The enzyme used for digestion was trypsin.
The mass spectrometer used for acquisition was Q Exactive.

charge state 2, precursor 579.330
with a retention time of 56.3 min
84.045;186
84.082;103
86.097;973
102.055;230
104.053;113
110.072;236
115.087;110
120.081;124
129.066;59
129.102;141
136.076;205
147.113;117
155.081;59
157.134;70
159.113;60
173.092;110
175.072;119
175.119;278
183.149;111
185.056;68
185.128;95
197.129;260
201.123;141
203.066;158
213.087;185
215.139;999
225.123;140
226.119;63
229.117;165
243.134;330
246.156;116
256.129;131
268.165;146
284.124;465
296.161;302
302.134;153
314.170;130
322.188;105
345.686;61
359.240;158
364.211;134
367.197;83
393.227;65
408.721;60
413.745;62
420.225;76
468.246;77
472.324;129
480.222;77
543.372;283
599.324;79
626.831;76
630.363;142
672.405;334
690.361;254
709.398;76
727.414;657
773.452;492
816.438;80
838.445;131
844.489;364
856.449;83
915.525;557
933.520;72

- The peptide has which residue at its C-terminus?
  Arginine, written R.

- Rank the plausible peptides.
  ELAATEALLAR
Confidence: 0.99
Lower-ranked matches: n/a

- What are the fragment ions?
  y1 at 175.119, y2 at 246.156, y3 at 359.240, y4 at 472.324, y6 at 672.405, y7 at 773.452, y8 at 844.489, y9 at 915.525, b2 at 243.134, b3 at 314.170, y8-H2O²⁺ at 413.745, b2-H2O at 225.123, b3-H2O at 296.161, b4-H2O at 367.197, b5-H2O at 468.246, a1 at 102.055, a2 at 215.139, int. AT-H2O at 155.081, int. LA-CO at 157.134, int. AT at 173.092, int. LA at 185.128, int. ATE-H2O at 284.124, int. ATE at 302.134, immonium E-H2O at 84.045, immonium L/I at 86.097

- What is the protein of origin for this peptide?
  Uncharacterized protein (MXAN_3025, Q1D7Y9), residues 417 to 427.

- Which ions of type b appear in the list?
  b2 and b3.

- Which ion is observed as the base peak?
  The m/z 215.139 peak is a2, meaning the first 2 residues (EL), charge 1+, minus CO.

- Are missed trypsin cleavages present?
  The peptide contains none.